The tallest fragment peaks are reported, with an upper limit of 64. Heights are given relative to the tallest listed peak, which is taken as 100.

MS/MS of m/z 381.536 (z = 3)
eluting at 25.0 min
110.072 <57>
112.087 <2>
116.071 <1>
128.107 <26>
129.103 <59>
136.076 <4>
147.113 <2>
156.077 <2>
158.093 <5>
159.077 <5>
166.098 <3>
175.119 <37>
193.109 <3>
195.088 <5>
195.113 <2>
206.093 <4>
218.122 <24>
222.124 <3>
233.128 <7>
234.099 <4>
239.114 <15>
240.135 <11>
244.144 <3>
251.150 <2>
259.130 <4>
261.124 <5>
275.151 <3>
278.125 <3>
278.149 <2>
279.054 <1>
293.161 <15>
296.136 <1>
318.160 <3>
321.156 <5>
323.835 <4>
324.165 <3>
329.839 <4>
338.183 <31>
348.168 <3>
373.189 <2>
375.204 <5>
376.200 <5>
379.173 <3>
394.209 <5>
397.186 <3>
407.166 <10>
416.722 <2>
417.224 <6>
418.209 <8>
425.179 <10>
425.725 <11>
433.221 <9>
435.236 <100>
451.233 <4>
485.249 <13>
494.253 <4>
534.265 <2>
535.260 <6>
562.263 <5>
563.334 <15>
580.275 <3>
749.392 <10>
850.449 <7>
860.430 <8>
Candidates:
#1 [Acetyl]-IHTGEKPYR	likely, 80%
#2 [Acetyl]-LHTGEKPYR	long shot, 15%
Assigned peaks, taking the likeliest candidate: 175.119 y(1); 338.183 y(2); 435.236 y(3); 218.122 y(3)^2; 563.334 y(4); 749.392 y(6); 375.204 y(6)^2; 850.449 y(7); 425.725 y(7)^2; 494.253 y(8)^2; 329.839 y(8)^3; 293.161 b(2); 394.209 b(3); 451.233 b(4); 580.275 b(5); 158.093 y(1)-NH3; 321.156 y(2)-NH3; 417.224 y(3)-H2O; 418.209 y(3)-NH3; 416.722 y(7)-H2O^2; 485.249 y(8)-H2O^2; 275.151 b(2)-H2O; 376.200 b(3)-H2O; 433.221 b(4)-H2O; 562.263 b(5)-H2O; 128.107 a(1); 159.077 internal TG; 233.128 internal PY-CO; 239.114 internal HT; 261.124 internal PY; 278.125 internal HTG-H2O; 296.136 internal HTG; 425.179 internal HTGE; 110.072 immonium H; 112.087 immonium R-NH3; 136.076 immonium Y

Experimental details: Species sampled: Homo sapiens. Protein digestion was performed with trypsin. Fragmentation was carried out by HCD.